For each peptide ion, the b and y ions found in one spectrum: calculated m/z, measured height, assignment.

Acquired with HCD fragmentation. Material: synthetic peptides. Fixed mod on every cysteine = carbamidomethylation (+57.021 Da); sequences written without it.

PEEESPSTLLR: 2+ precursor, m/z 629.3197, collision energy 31
BEGIN PEAKS
* 175.119 -> 12 y1;
* 227.103 -> 61 b2;
* 288.203 -> 5 y2;
* 343.713 -> 5 y6^2+;
* 356.145 -> 32 b3;
* 401.287 -> 2 y3;
* 485.188 -> 16 b4;
* 502.335 -> 5 y4;
* 572.220 -> 10 b5;
* 589.367 -> 5 y5;
* 686.420 -> 74 y6;
* 773.452 -> 63 y7;
* 902.494 -> 47 y8;
* 1031.537 -> 100 y9;
* 1160.579 -> 49 y10
END PEAKS

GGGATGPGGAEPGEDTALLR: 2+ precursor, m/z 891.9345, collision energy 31
BEGIN PEAKS
* 172.072 -> 3 b3;
* 175.119 -> 6 y1;
* 243.109 -> 3 b4;
* 288.203 -> 3 y2;
* 344.156 -> 4 b5;
* 401.178 -> 4 b6;
* 401.287 -> 2 y3;
* 472.324 -> 2 y4;
* 498.231 -> 1 b7;
* 555.252 -> 1 b8;
* 573.372 -> 16 y5;
* 612.274 -> 2 b9;
* 688.399 -> 6 y6;
* 691.849 -> 25 y14^2+;
* 720.360 -> 11 y15^2+;
* 770.884 -> 3 y16^2+;
* 812.353 -> 4 b11;
* 817.441 -> 2 y7;
* 874.463 -> 5 y8;
* 971.516 -> 100 y9;
* 1100.558 -> 21 y10;
* 1171.595 -> 12 y11;
* 1228.617 -> 12 y12;
* 1285.638 -> 10 y13;
* 1382.691 -> 24 y14;
* 1439.713 -> 14 y15;
* 1540.760 -> 3 y16
END PEAKS

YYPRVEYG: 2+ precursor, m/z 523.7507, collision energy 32
BEGIN PEAKS
* 239.103 -> 5 y2;
* 327.134 -> 3 b2;
* 360.687 -> 3 y6^2+;
* 580.288 -> 1 b4;
* 623.315 -> 2 y5;
* 720.367 -> 100 y6;
* 808.399 -> 7 b6;
* 883.431 -> 6 y7
END PEAKS

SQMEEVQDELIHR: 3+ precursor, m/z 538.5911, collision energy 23
BEGIN PEAKS
* 216.098 -> 31 b2;
* 312.178 -> 3 y2;
* 347.138 -> 2 b3;
* 391.711 -> 1 y6^2+;
* 425.262 -> 2 y3;
* 455.741 -> 2 y7^2+;
* 505.275 -> 3 y8^2+;
* 569.796 -> 6 y9^2+;
* 634.318 -> 20 y10^2+;
* 667.389 -> 1 y5;
* 699.838 -> 100 y11^2+;
* 782.416 -> 4 y6;
* 910.474 -> 3 y7;
* 1009.543 -> 1 y8
END PEAKS

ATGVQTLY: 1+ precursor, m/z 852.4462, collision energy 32
BEGIN PEAKS
* 173.092 -> 33 b2;
* 182.081 -> 27 y1;
* 230.114 -> 98 b3;
* 295.165 -> 20 y2;
* 329.182 -> 100 b4;
* 396.213 -> 6 y3;
* 457.241 -> 35 b5;
* 524.271 -> 8 y4;
* 558.288 -> 37 b6;
* 671.372 -> 20 b7
END PEAKS

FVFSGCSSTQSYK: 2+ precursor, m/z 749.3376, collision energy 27
BEGIN PEAKS
* 147.113 -> 4 y1;
* 247.144 -> 63 b2;
* 310.176 -> 6 y2;
* 394.213 -> 11 b3;
* 397.208 -> 10 y3;
* 480.708 -> 1 y8^2+;
* 481.245 -> 3 b4;
* 509.219 -> 3 y9^2+;
* 525.267 -> 5 y4;
* 552.735 -> 3 y10^2+;
* 626.269 -> 36 y11^2+;
* 675.803 -> 3 y12^2+;
* 713.346 -> 11 y6;
* 800.378 -> 28 y7;
* 960.409 -> 19 y8;
* 1017.431 -> 58 y9;
* 1104.463 -> 77 y10;
* 1251.531 -> 100 y11;
* 1350.599 -> 3 y12
END PEAKS

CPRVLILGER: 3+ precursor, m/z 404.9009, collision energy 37
BEGIN PEAKS
* 175.119 -> 99 y1;
* 181.095 -> 2 y3^2+;
* 207.600 -> 17 b3^2+;
* 257.134 -> 8 b4^2+;
* 258.091 -> 2 b2;
* 294.179 -> 3 y5^2+;
* 304.162 -> 5 y2;
* 313.676 -> 3 b5^2+;
* 361.183 -> 89 y3;
* 414.192 -> 59 b3;
* 474.267 -> 100 y4;
* 513.260 -> 65 b4;
* 526.832 -> 12 y9^2+;
* 587.351 -> 29 y5;
* 626.344 -> 68 b5;
* 700.435 -> 4 y6;
* 739.428 -> 14 b6;
* 799.504 -> 2 y7
END PEAKS

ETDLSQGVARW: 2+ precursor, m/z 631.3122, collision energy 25
BEGIN PEAKS
* 205.097 -> 53 y1;
* 231.098 -> 76 b2;
* 346.124 -> 20 b3;
* 361.198 -> 21 y2;
* 432.235 -> 39 y3;
* 459.209 -> 14 b4;
* 516.267 -> 31 y9^2+;
* 529.267 -> 15 b10^2+;
* 531.304 -> 24 y4;
* 588.325 -> 67 y5;
* 716.384 -> 58 y6;
* 803.416 -> 100 y7;
* 1031.527 -> 91 y9
END PEAKS

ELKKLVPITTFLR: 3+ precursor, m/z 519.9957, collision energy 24
BEGIN PEAKS
* 175.119 -> 5 y1;
* 243.134 -> 4 b2;
* 268.663 -> 3 y4^2+;
* 288.203 -> 7 y2;
* 319.187 -> 7 y5^2+;
* 356.242 -> 1 b6^2+;
* 404.768 -> 3 b7^2+;
* 424.255 -> 100 y7^2+;
* 435.271 -> 16 y3;
* 461.310 -> 15 b8^2+;
* 473.790 -> 3 y8^2+;
* 499.324 -> 3 b4;
* 511.834 -> 6 b9^2+;
* 536.319 -> 33 y4;
* 562.358 -> 2 b10^2+;
* 612.408 -> 2 b5;
* 637.367 -> 84 y5;
* 658.427 -> 5 y11^2+;
* 711.476 -> 26 b6;
* 750.451 -> 9 y6;
* 847.504 -> 20 y7;
* 921.613 -> 2 b8
END PEAKS